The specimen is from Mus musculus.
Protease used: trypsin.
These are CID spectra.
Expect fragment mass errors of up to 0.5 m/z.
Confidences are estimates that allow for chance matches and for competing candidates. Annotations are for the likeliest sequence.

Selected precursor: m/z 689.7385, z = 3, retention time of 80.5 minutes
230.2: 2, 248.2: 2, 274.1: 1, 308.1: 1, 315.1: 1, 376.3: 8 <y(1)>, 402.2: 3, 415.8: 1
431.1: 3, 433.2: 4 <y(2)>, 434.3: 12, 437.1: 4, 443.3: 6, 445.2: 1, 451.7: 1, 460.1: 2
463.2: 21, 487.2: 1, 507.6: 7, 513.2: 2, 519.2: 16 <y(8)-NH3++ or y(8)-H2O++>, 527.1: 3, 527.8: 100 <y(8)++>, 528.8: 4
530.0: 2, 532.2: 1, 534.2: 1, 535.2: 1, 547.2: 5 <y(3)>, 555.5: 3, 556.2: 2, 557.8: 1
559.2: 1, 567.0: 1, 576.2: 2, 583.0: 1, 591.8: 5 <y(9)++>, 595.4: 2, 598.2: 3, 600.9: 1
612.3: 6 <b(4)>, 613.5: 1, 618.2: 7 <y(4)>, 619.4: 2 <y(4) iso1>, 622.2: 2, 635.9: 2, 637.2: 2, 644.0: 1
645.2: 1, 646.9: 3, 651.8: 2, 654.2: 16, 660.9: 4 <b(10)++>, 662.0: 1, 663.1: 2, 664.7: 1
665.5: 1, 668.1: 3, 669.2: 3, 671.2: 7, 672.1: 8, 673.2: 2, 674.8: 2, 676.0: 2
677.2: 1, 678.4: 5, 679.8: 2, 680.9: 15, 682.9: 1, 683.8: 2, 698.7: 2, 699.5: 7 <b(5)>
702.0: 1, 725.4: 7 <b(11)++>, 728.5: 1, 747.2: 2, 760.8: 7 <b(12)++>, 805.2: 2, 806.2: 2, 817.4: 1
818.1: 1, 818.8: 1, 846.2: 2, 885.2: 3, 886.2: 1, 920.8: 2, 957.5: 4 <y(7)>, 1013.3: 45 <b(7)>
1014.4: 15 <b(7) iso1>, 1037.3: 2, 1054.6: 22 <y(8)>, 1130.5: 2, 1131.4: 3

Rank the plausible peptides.
(tmt)-AVIVSWQPPLEANGK(tmt) 0.99

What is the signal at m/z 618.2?
mz=618.2; ion=y(4); description=the last 4 residues (ANGK), charge 1+

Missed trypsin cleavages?
Count: 0.